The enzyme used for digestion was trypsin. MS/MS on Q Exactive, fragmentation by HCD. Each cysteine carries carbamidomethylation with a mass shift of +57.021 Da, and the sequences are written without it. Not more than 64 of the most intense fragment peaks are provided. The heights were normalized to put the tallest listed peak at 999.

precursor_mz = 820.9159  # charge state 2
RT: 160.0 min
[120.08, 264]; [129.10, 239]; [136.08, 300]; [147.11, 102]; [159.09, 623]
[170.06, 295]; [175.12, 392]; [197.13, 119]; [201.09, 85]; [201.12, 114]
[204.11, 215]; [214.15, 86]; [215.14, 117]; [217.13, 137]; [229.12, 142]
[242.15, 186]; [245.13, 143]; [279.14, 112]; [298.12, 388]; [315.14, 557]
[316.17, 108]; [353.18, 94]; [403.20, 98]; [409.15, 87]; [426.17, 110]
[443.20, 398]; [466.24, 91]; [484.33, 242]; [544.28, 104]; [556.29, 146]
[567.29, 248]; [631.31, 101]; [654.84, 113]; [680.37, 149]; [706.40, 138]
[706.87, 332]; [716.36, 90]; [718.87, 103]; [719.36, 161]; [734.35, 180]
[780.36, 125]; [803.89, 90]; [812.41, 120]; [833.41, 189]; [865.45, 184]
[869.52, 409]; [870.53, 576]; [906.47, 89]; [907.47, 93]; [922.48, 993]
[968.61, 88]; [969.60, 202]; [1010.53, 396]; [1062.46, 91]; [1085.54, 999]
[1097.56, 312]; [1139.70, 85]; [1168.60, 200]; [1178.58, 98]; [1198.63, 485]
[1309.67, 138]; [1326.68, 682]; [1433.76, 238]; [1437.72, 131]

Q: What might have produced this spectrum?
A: WQQLYGGQITSGFR [0.99]

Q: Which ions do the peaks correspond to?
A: {"immonium F": 120.08, "immonium Y": 136.08, "immonium W": 159.09, "y1": 175.12, "internal IT-H2O": 197.13, "internal QL-CO": 214.15, "internal IT": 215.14, "internal QL": 242.15, "b2-NH3": 298.12, "b2": 315.14, "b3": 443.20, "y4": 466.24, "b4": 556.29, "y5": 567.29, "y12-H2O 2+": 654.84, "y6": 680.37, "y13-H2O 2+": 718.87, "precursor-NH3 2+": 812.41, "y8": 865.45, "y9": 922.48, "y10": 1085.54, "y11": 1198.63, "y12": 1326.68, "y13-NH3": 1437.72}

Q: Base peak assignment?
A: m/z 1085.54 is identified as y10, representing the last 10 residues (YGGQITSGFR), charge 1+.

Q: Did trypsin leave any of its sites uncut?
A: No missed sites.

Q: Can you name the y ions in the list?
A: y1, y4, y5, y6, y8, y9, y10, y11 and y12.